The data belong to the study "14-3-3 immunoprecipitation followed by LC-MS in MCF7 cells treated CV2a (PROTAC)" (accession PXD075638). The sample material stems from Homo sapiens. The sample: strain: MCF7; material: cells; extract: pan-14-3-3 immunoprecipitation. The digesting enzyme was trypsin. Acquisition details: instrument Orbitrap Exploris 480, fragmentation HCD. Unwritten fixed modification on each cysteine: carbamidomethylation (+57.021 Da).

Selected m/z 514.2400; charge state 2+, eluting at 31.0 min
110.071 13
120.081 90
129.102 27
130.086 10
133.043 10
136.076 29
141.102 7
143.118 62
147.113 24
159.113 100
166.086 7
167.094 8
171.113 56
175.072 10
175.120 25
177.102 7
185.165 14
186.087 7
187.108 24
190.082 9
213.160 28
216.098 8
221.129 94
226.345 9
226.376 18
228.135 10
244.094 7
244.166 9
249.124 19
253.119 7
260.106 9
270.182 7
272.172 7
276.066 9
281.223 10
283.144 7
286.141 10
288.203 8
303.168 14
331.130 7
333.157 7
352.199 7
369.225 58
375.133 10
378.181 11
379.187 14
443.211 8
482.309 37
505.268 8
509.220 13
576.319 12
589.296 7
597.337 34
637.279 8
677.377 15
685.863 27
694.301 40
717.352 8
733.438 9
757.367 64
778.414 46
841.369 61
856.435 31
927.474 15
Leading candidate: SVFGQMCAK
Certainty: 99%
Chemical formula: C43H70N12O13S2; Theoretical neutral mass: 1026.4627 Da; Precursor mass error: +2.7 ppm; Matched intensity: 31%; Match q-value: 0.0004; Source protein: E3 ubiquitin-protein ligase HERC2 (HERC2, O95714); Residues: 4442-4450; Precursor neutral mass: 1026.465 Da; Order taken from the database: S1-V2, C7-A8
Peak labels: 120.081 -> immonium F | 129.102 -> y1-H2O | 130.086 -> y1-NH3 | 133.043 -> immonium C(cam) | 147.113 -> y1 | 159.113 -> a2 | 187.108 -> b2 | 333.157 -> internal-FGQ | 378.181 -> y3 | 509.220 -> y4 | 637.279 -> y5 | 694.301 -> y6 | 841.369 -> y7